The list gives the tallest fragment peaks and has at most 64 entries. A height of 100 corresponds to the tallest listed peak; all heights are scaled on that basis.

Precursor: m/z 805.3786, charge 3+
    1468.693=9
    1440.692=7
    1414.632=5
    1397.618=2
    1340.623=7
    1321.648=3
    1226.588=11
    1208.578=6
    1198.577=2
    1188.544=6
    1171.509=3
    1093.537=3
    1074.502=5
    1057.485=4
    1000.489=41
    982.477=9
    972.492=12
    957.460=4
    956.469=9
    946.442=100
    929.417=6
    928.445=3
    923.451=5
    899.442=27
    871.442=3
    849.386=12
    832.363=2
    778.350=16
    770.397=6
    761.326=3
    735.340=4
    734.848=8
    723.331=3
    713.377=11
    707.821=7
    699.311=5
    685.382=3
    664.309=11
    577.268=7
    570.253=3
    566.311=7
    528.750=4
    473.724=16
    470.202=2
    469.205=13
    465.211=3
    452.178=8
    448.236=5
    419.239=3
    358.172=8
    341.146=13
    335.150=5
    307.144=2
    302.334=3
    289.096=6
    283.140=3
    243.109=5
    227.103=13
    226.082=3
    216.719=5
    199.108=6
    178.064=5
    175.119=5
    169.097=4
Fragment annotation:
| m/z | ion |
|---|---|
| 946.442 | y8 |
| 1000.489 | b8 |
| 899.442 | b7 |
| 473.724 | y8++ |
| 778.350 | y6 |
| 469.205 | int(PENQ) |
| 227.103 | int(PE) |
| 341.146 | int(PEN) |
| 849.386 | y7 |
| 972.492 | a8 |
| 664.309 | y5 |
| 713.377 | b5 |
| 1226.588 | b10 |
| 982.477 | b8-H2O |
| 1468.693 | b12 |
| 734.848 | b12++ |
| 707.821 | y12++ |
| 1340.623 | b11 |
| 566.311 | b4 |
| 1440.692 | a12 |
| 199.108 | int(TP) |
| 1188.544 | y10 |
| 770.397 | b6 |
| 929.417 | y8-NH3 |
| 1208.578 | b10-H2O |
| 175.119 | y1 |
| 1074.502 | y9 |
| 448.236 | y3 |
| 699.311 | y12-NH3++ |
| 243.109 | int(NQ) |
| 335.150 | y2 |
| 1414.632 | y12 |
| 1057.485 | y9-NH3 |
| 169.097 | int(PA) |
| 528.750 | y9-H2O++ |
| 283.140 | int(PAN) |
| 419.239 | b3 |
| 871.442 | a7 |
| 761.326 | y6-NH3 |
| 1171.509 | y10-NH3 |
| 685.382 | a5 |
| 465.211 | y8-NH3++ |
| 832.363 | y7-NH3 |
| 1397.618 | y12-NH3 |
Sequences that fit: {"RVYFFGETPENQPANSELC[Carbamidomethyl]R": "high, 99%"}
Modifications: carbamidomethylation on C19
Elemental formula: C105H156N30O34S
Precursor error: +0.8 ppm
Share of listed intensity explained: 83%

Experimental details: Organism(s): Giardia duodenalis assemblage B. The sample: strain: WBC6; material: trophozoites; genotype: wild type (untransfected); medium: modified TYI-S-33. The proteins had been digested by trypsin. Run on Q Exactive HF, fragmented with HCD.